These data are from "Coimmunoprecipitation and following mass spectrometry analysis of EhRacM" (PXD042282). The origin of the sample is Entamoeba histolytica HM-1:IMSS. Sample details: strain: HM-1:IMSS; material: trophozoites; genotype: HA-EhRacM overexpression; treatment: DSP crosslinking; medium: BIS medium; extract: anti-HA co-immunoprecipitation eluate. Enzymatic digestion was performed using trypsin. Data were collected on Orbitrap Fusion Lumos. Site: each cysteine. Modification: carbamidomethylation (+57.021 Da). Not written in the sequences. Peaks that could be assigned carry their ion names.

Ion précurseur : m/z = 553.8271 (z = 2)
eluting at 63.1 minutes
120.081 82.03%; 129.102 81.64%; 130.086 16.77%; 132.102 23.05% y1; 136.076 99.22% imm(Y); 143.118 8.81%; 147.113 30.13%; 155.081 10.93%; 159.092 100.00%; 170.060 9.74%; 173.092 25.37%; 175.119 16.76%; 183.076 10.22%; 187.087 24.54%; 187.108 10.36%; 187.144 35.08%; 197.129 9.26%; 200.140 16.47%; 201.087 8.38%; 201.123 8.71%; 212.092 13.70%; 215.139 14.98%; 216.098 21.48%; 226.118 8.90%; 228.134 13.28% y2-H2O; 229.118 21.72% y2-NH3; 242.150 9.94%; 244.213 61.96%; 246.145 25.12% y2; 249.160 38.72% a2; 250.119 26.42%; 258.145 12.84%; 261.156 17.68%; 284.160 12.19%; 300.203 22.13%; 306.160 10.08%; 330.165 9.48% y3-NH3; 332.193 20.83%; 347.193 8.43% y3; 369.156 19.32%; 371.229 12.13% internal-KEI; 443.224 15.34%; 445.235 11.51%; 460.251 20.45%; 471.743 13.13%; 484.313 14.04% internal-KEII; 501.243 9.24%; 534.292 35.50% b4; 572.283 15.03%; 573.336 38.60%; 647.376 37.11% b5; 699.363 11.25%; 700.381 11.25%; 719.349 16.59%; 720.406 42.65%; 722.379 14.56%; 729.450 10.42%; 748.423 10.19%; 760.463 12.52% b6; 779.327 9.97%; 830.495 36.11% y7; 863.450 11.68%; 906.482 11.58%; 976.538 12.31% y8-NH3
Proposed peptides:
  IYKEIITNL | 99%
Mods: none | Elemental formula: C52H87N11O15 | Mass error: +1.2 ppm | Bonds covered: 6 of 8 | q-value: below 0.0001 | Protein's organism: Entamoeba histolytica | Observed mass: 1105.640 Da
Likely also present: AALKEDALQFAYYR, 3+, precursor 553.62. Ions: y1 175.12, y3 501.24, y4 572.28, b7 699.36, y5 719.35